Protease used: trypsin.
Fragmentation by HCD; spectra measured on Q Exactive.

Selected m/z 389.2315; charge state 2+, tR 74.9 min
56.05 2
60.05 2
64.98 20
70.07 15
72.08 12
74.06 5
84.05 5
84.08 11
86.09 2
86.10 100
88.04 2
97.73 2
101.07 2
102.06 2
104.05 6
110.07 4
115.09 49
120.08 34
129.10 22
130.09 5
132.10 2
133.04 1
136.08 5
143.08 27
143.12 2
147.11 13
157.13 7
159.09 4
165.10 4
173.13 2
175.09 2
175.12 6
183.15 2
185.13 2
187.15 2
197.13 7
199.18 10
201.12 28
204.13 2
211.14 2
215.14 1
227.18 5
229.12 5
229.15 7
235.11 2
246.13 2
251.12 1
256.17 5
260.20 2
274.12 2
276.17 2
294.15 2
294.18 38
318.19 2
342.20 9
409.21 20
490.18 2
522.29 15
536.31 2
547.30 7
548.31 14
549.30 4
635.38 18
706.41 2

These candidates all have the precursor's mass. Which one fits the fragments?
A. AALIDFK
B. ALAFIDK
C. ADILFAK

A - AALIDFK. Tally of matched b and y ions: 8 for A, 5 for B and 2 for C.

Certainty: secure, 99%
Identified fragments: 147.11 y1; 294.18 y2; 409.21 y3; 522.29 y4; 635.38 y5; 318.19 y5²⁺; 143.08 b2; 256.17 b3; 129.10 y1-H2O; 130.09 y1-NH3; 276.17 y2-H2O; 115.09 a2; 157.13 int. AL-CO; 185.13 int. AL; 199.18 int. LI-CO; 201.12 int. ID-CO; 227.18 int. LI; 229.12 int. ID; 342.20 int. LID; 84.08 imm. K-NH3; 86.10 imm. L/I; 88.04 imm. D; 120.08 imm. F